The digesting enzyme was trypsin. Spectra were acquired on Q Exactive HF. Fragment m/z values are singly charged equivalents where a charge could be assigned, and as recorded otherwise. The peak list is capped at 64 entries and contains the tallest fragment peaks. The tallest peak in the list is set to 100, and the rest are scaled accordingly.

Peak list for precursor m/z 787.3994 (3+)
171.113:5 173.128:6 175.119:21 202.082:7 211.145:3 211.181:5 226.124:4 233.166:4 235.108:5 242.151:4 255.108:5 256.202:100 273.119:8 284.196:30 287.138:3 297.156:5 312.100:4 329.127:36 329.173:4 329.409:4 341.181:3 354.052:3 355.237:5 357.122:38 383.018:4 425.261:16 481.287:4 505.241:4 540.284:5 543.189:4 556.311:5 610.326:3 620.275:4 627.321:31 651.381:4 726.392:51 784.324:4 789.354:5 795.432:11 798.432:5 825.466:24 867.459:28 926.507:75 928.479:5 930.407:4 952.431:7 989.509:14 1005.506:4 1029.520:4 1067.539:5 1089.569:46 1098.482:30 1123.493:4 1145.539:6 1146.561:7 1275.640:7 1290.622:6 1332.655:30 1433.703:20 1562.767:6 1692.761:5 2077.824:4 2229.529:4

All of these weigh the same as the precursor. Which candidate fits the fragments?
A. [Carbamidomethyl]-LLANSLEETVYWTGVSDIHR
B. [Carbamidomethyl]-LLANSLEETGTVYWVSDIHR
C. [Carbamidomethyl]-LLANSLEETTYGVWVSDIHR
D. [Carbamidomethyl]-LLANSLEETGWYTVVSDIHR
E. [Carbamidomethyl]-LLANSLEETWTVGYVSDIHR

D
Matched b and y ions by option: 13 for A, 14 for B, 13 for C, 17 for D and 13 for E.

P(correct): 85%
Peaks accounted for: 171.113 (b1), 175.119 (y1), 202.082 (int. NS), 255.108 (int. ANS-H2O), 256.202 (a2), 273.119 (int. ANS), 284.196 (b2), 355.237 (b3), 425.261 (y3), 540.284 (y4), 556.311 (b5), 627.321 (y5), 651.381 (b6-H2O), 726.392 (y6), 798.432 (b7), 825.466 (y7), 926.507 (y8), 1067.539 (b10-H2O), 1089.569 (y9), 1275.640 (y10), 1332.655 (y11), 1433.703 (y12), 1562.767 (y13)